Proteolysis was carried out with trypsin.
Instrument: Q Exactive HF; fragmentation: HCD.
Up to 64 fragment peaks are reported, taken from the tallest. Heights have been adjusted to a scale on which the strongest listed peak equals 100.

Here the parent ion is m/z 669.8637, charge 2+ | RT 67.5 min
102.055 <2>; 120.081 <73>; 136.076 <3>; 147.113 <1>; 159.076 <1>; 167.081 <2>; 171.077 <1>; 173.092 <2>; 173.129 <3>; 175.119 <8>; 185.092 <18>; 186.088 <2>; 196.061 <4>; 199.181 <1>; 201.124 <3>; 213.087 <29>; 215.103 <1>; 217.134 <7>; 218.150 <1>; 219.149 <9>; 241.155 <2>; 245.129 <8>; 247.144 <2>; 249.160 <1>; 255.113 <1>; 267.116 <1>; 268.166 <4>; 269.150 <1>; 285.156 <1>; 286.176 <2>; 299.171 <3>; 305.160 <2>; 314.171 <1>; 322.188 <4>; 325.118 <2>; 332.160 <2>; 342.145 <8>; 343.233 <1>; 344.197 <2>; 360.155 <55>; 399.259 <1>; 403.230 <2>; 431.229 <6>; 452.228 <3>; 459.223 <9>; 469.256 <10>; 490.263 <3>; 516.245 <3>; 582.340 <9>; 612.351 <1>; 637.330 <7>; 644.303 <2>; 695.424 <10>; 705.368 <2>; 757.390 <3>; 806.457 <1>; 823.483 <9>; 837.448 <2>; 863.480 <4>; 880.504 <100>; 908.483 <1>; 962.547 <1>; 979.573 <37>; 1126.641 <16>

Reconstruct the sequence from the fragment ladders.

The precursor, m/z 669.8637 with charge state 2+, has neutral mass 1337.713 Da.

y fragments, read from the C-terminus, starting with one water and one proton (19.018):
y1 175.119: +156.101 = R
y2 322.188: +147.069 = F
y3 469.256: +147.068 = F
y4 582.340: +113.084 = L/I
y5 695.424: +113.084 = L/I
y6 823.483: +128.059 = Q
y7 880.504: +57.021 = G
y8 979.573: +99.069 = V
y9 1126.641: +147.068 = F
Difference between MH+ and the last y ion: 212.08 = possibly D + P

Beginning at a proton (1.007), read the b ions from the N-terminus:
b2 213.087: +212.080 = possibly D + P
b3 360.155: +147.068 = F
b4 459.223: +99.068 = V
b5 516.245: +57.022 = G
b6 644.303: +128.058 = Q
b7 757.390: +113.087 = L/I

Partial sequence: <gap 212.080>FVGQLLFFR. Read L as L or I.

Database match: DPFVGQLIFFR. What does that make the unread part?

The gap of 212.080 is DP, calculated 212.080.
The peptide's calculated mass is 1337.713 Da.

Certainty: 0.99
Ions assigned:
y7 880.504
imm F 120.081
b3 360.155
y8 979.573
b2 213.087
a2 185.092
y9 1126.641
y5 695.424
y3 469.256
y6 823.483
y4 582.340
internal FV-CO 219.149
b4 459.223
b3-H2O 342.145
y1 175.119
internal PF 245.129
internal PF-CO 217.134
a4 431.229
y7-NH3 863.480
y2 322.188
internal GQL 299.171
b5 516.245
y3-NH3 452.228
b7 757.390
a3 332.160
internal PFV 344.197
internal FV 247.144
b6 644.303
internal GQ 186.088
y2-NH3 305.160
y8-NH3 962.547
y10²⁺ 612.351
internal VGQ 285.156
y6-NH3 806.457